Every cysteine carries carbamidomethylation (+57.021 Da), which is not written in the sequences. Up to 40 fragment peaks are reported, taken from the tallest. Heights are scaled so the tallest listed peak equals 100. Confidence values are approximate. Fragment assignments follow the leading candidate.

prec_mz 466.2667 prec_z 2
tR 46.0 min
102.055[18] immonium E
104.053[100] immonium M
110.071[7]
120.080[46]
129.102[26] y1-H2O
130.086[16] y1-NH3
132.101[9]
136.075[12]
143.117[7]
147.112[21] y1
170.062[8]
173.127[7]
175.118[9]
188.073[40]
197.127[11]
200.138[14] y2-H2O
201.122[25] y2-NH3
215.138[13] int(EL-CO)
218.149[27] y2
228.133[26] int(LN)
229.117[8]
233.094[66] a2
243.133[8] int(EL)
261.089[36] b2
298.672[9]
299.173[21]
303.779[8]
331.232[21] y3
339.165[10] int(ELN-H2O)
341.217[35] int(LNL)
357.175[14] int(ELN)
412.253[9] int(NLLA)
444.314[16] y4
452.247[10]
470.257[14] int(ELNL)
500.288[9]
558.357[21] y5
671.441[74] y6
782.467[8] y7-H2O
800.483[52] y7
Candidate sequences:
* MELNLLAK [very strong, 99%]
Modified residues: none
Precursor error: -2.1 ppm
Intensity explained: 75%
Bonds covered: 7 of 7
Observed mass: 930.519 Da
Order taken from the database: none

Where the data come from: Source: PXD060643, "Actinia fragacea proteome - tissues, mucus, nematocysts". The sample under study is from Actinia fragacea. Conditions of this sample: extract: SDT buffer protein extract, trypsin digest. Digest: trypsin. Note that the data were acquired on Q Exactive HF with HCD fragmentation.